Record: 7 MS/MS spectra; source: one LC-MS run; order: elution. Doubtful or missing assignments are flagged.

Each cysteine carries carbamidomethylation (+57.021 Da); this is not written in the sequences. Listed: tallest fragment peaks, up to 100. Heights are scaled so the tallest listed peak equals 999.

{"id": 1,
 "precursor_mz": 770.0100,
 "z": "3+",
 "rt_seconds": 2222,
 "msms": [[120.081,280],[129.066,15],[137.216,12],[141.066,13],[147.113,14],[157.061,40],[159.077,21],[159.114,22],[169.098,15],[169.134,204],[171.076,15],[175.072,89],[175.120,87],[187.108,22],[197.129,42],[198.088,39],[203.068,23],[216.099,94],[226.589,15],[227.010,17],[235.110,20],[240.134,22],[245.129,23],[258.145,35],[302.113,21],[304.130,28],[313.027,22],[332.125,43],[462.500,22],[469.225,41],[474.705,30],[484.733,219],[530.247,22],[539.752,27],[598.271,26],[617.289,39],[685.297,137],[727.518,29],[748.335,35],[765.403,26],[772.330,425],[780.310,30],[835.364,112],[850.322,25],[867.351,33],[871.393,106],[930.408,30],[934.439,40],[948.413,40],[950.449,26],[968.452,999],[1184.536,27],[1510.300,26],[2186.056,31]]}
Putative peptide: DSFGSSQASVASSQ(+0.98)PVSSEMYR
Assignment confidence: high, 90%
Other contenders: DSFGSSQASVASSQPVSSEMYR isolated at M+1, very low, 5%
The extra dalton could be deamidation or an isotope peak.
Calculated monoisotopic mass: 2306.9961 Da
Precursor error: +5.2 ppm
Bonds covered: 11 of 21
Taxon: Homo sapiens
Precursor neutral mass: 2307.008 Da
Stretches of unproven order: D1-S2, F3-A8, V10-S12, S13-Q14, M20-Y21
Identified fragments (top candidate): 120.081 Imm-F; 141.066 AS-18 internal; 159.077 AS internal; 159.114 SV-28 internal; 169.098 SV-18 internal; 169.134 PV-28 internal; 175.072 a2; 175.120 y1; 187.108 SV internal; 197.129 PV internal; 198.088 SQ-18 internal; 203.068 b2; 216.099 SQ internal; 235.110 SF internal; 240.134 ASV-18 internal; 258.145 ASV internal; 332.125 b3-18; 469.225 y3; 484.733 y8^2+; 598.271 y4; 685.297 y5; 772.330 y6; 780.310 b8; 850.322 b9-17; 867.351 b9; 871.393 y7; 948.413 b10-18; 950.449 y8-18; 968.452 y8; 1184.536 y10

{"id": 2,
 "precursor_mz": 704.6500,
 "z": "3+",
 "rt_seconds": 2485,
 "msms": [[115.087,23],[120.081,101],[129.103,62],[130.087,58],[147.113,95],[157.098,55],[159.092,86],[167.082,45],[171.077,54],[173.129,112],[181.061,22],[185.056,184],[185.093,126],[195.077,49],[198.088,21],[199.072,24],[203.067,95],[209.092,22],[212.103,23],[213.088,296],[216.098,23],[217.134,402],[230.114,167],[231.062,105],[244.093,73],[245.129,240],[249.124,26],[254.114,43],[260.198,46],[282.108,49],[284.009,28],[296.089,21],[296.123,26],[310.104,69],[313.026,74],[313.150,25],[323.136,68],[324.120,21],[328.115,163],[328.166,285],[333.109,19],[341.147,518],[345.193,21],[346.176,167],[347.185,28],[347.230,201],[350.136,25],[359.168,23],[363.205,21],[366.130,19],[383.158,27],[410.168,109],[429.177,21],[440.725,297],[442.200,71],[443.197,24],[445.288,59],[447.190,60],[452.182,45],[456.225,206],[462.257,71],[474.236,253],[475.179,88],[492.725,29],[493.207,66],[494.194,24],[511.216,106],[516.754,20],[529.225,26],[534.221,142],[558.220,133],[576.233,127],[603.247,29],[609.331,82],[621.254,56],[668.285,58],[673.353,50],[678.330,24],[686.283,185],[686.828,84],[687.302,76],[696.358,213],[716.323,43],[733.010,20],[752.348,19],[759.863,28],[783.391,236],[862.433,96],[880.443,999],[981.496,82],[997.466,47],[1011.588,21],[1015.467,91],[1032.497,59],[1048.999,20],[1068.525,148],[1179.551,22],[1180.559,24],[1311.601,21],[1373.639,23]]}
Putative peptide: DDPFTQPDQSTPSSFDSLK
Assignment confidence: very high, 99%
Other contenders: none close
Calculated monoisotopic mass: 2110.9331 Da
Precursor error: -2.3 ppm
Bonds covered: 15 of 18
Taxon: Homo sapiens
Precursor neutral mass: 2110.928 Da
Stretches of unproven order: Q6-P7, D8-Q9
Identified fragments: 120.081 Imm-F; 129.103 y1-18; 130.087 y1-17; 147.113 y1; 203.067 a2; 231.062 b2; 260.198 y2; 310.104 b3-18; 328.115 b3; 328.166 PFT-18 internal; 341.147 QPD internal; 346.176 PFT internal; 347.230 y3; 350.136 SFD internal; 440.725 y8^2+; 447.190 a4; 462.257 y4; 474.236 PFTQ internal; 475.179 b4; 529.225 PDQST internal; 534.221 PSSFD internal; 558.220 b5-18; 576.233 b5; 609.331 y5; 621.254 PSSFDS internal; 686.283 b6-18; 696.358 y6; 759.863 y14-18^2+; 783.391 y7; 862.433 y8-18; 880.443 y8; 981.496 y9; 1068.525 y10; 1179.551 y11-17; 1180.559 y11-17 isotope; 1311.601 y12

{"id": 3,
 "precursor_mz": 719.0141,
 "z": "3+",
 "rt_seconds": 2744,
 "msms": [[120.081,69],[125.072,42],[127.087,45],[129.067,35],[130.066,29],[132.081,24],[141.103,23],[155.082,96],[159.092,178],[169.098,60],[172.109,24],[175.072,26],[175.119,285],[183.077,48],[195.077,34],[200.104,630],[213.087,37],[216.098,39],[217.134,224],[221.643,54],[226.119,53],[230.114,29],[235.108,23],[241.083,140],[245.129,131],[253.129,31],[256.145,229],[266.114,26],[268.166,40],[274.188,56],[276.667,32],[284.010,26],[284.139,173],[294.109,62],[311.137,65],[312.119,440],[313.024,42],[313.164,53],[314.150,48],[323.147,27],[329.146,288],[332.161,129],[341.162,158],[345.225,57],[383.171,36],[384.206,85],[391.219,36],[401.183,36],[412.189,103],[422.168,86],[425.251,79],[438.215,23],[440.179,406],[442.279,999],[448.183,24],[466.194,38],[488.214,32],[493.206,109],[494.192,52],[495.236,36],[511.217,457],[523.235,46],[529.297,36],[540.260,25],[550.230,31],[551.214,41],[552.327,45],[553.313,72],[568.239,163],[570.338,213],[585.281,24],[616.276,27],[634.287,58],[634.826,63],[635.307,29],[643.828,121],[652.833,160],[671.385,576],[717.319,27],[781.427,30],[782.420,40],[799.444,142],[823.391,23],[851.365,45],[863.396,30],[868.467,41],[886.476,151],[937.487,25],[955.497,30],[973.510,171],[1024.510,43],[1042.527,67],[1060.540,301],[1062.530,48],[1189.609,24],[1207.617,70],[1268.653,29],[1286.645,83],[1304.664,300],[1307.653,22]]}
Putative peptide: (-17.03)-QEAQAGPWPFSSSQTQPAVR
Assignment confidence: very high, 99%
Other contenders: none close
Calculated monoisotopic mass: 2154.0130 Da
Precursor error: +3.4 ppm
Bonds covered: 17 of 19
Taxon: Homo sapiens
Precursor neutral mass: 2154.020 Da
Stretches of unproven order: Q1-E2, P7-W8
Identified fragments: 120.081 Imm-F; 127.087 GP-28 internal; 129.067 AG internal; 141.103 PA-28 internal; 155.082 GP internal; 159.092 Imm-W; 169.098 PA internal; 172.109 AQ-28 internal; 175.072 SS internal; 175.119 y1; 200.104 AQ internal; 213.087 a2; 216.098 SQ internal; 217.134 PF-28 internal; 221.643 y4^2+; 226.119 QP internal; 230.114 QT internal; 235.108 FS internal; 241.083 b2; 245.129 PF internal; 256.145 PW-28 internal; 268.166 PAV internal; 274.188 y2; 284.139 PW internal; 294.109 b3-18; 311.137 EAQ-18 internal; 312.119 b3; 314.150 PFS-18 internal; 329.146 EAQ internal; 332.161 PFS internal; 341.162 GPW internal; 345.225 y3; 391.219 y7-18^2+; 422.168 b4-18; 425.251 y4-17; 438.215 GPWP internal; 440.179 b4; 442.279 y4; 493.206 b5-18; 494.192 b5-17; 511.217 b5; 550.230 b6-18; 551.214 b6-17; 553.313 y5-17; 568.239 b6; 570.338 y5; 634.287 PFSSSQ internal; 643.828 y12-18^2+; 652.833 y12^2+; 671.385 y6; 781.427 y7-18; 782.420 y7-17; 799.444 y7; 851.365 b8; 868.467 y8-18; 886.476 y8; 955.497 y9-18; 973.510 y9; 1042.527 y10-18; 1060.540 y10; 1189.609 y11-18; 1207.617 y11; 1286.645 y12-18; 1304.664 y12

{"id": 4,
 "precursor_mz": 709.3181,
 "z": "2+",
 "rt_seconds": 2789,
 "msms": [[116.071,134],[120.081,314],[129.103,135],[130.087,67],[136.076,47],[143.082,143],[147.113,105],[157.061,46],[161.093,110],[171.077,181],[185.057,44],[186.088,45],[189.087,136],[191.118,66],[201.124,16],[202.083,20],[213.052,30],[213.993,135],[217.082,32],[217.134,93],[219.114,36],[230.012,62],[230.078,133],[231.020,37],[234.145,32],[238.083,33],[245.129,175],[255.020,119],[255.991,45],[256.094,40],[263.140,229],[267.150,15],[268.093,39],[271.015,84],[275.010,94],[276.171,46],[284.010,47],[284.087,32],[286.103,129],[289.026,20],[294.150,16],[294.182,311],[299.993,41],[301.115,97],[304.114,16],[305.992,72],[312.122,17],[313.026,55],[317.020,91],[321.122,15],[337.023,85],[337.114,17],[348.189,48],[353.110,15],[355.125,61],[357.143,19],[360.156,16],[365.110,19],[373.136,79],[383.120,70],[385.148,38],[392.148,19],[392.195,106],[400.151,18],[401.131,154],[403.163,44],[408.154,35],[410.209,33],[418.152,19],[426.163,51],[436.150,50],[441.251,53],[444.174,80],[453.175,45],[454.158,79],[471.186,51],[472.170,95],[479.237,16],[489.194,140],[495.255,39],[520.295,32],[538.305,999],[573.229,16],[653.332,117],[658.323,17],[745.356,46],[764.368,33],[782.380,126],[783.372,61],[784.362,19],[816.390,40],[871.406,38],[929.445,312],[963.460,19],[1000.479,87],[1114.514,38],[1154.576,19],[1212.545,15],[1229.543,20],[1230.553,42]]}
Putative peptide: STDNAFEN(+0.98)PFFK
Assignment confidence: very high, 99%
Other contenders: none close
Calculated monoisotopic mass: 1416.6198 Da
Precursor error: +1.3 ppm
Bonds covered: 10 of 11
Taxon: Homo sapiens
Precursor neutral mass: 1416.622 Da
Stretches of unproven order: S1-T2
Identified fragments: 120.081 Imm-F; 129.103 y1-18; 130.087 y1-17; 147.113 y1; 161.093 a2; 171.077 b2-18; 186.088 NA internal; 189.087 b2; 191.118 AF-28 internal; 202.083 DN-28 internal; 217.082 TD internal; 217.134 PF-28 internal; 219.114 AF internal; 230.078 DN internal; 245.129 PF internal; 276.171 y2-18; 286.103 b3-18; 294.182 y2; 301.115 DNA internal; 304.114 b3; 360.156 N(+0.98)PF internal; 392.148 FEN(+0.98) internal; 392.195 PFF internal; 400.151 b4-18; 401.131 b4-17; 418.152 b4; 441.251 y3; 471.186 b5-18; 472.170 b5-17; 489.194 b5; 520.295 y4-18; 538.305 y4; 653.332 y5; 764.368 y6-18; 782.380 y6; 929.445 y7; 1000.479 y8; 1114.514 y9; 1229.543 y10

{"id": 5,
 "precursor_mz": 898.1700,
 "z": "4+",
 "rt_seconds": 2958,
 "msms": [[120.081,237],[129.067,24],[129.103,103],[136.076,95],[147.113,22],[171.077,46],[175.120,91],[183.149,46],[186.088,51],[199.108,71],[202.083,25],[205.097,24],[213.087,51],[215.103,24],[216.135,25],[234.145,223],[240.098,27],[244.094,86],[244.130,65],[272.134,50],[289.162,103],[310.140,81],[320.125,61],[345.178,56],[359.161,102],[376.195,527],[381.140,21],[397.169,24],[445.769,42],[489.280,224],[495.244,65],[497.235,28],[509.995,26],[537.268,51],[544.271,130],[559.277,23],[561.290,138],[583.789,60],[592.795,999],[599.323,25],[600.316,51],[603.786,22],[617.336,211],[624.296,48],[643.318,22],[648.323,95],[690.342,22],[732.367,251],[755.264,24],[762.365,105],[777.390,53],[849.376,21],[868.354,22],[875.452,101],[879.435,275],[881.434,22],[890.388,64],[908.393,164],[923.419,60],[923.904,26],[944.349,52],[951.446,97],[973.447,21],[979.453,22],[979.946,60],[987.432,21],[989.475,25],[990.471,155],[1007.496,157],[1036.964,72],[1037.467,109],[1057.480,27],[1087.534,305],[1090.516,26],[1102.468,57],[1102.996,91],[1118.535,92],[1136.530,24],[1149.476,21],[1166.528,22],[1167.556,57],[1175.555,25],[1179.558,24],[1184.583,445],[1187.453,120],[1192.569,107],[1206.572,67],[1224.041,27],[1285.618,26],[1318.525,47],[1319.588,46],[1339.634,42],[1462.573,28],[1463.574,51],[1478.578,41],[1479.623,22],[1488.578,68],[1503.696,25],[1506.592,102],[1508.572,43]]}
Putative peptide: KENSSSSSTPLSNGPLNGDVDYFGQQFDQISNR isolated at M+1
Assignment confidence: high, 85%
Other contenders: none close
Calculated monoisotopic mass: 3587.6401 Da
Bonds covered: 12 of 32
Taxon: Homo sapiens
Precursor neutral mass: 3588.651 Da (M+1 peak)
Stretches of unproven order: K1-T9, P10-L11, S12-Y22, G24-Q25
Identified fragments: 120.081 Imm-F; 136.076 Imm-Y; 175.120 y1; 272.134 y2-17; 289.162 y2; 376.195 y3; 489.280 y4; 495.244 y8-18^2+; 497.235 PLNGD internal; 559.277 y9-18^2+; 599.323 y5-18; 600.316 y5-17; 617.336 y5; 732.367 y6; 879.435 y7; 890.388 b9-18; 908.393 b9; 987.432 b10-18; 989.475 y8-18; 990.471 y8-17; 1007.496 y8; 1118.535 b11; 1175.555 y10-17; 1192.569 y10; 1339.634 y11

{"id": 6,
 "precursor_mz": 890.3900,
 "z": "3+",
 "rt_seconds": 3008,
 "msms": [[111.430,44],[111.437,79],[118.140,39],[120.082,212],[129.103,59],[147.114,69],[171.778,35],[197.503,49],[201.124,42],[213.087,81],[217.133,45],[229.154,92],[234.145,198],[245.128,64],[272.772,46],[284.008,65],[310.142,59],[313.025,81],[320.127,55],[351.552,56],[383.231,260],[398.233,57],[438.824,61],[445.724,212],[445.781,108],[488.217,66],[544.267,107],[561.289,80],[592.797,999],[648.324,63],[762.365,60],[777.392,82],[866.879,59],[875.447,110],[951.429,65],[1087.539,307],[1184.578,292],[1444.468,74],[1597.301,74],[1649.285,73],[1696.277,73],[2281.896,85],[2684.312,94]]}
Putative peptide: SGVDQ(+0.98)MDLFGDMSTPPDLNSPTESK
Assignment confidence: moderate, 75%
Other contenders: SGVDQMDLFGDMSTPPDLNSPTESK isolated at M+1, very low, 15%
The extra dalton could be deamidation or an isotope peak.
Taxon: Homo sapiens
Precursor neutral mass: 2668.148 Da
Identified fragments (top candidate): 120.082 Imm-F; 129.103 y1-18; 147.114 y1; 213.087 PD internal; 234.145 y2; 310.142 PPD internal; 320.127 FGD internal; 544.267 y10^2+; 561.289 y5; 592.797 y11^2+; 648.324 y6; 762.365 y7; 875.447 y8; 1087.539 y10; 1184.578 y11

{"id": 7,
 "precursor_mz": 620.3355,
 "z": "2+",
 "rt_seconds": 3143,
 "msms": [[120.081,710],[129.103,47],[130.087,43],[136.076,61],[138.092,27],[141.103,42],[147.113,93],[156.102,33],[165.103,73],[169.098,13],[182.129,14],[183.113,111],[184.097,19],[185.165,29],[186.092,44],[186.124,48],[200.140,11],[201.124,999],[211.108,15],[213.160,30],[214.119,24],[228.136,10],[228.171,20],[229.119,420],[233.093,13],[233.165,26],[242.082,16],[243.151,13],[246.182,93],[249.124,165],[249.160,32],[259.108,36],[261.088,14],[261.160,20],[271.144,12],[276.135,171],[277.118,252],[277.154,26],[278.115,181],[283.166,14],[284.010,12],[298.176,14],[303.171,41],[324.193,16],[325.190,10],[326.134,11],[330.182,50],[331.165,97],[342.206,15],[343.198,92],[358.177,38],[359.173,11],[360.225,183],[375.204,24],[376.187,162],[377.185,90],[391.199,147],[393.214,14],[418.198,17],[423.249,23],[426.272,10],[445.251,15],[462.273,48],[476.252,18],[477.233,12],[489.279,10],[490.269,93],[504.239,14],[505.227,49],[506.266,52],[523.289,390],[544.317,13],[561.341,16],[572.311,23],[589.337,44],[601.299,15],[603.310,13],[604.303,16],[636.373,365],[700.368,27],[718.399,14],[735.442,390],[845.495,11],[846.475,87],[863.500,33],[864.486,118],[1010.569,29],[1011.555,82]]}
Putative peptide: DLFQ(+0.98)VIYNVK
Assignment confidence: very high, 99%
Other contenders: none close
Calculated monoisotopic mass: 1238.6547 Da
Precursor error: +1.4 ppm
Bonds covered: 8 of 9
Taxon: Homo sapiens
Precursor neutral mass: 1238.656 Da
Stretches of unproven order: D1-L2
Identified fragments: 120.081 Imm-F; 129.103 y1-18; 130.087 y1-17; 136.076 Imm-Y; 147.113 y1; 185.165 VI-28 internal; 186.124 NV-28 internal; 201.124 a2; 211.108 b2-18; 213.160 VI internal; 214.119 NV internal; 228.171 y2-18; 229.119 b2; 233.165 LF-28 internal; 246.182 y2; 249.124 FQ(+0.98)-28 internal; 249.160 IY-28 internal; 261.160 LF internal; 277.118 FQ(+0.98) internal; 277.154 IY internal; 278.115 YN internal; 342.206 Q(+0.98)VI internal; 343.198 y3-17; 358.177 b3-18; 360.225 y3; 376.187 b3; 377.185 YNV internal; 391.199 IYN internal; 477.233 a4; 490.269 VIYN internal; 505.227 b4; 506.266 y4-17; 523.289 y4; 604.303 b5; 636.373 y5; 735.442 y6; 864.486 y7; 1011.555 y8

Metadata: The analysed material came from Homo sapiens. Digestion enzyme: trypsin. The method of fragmentation was HCD.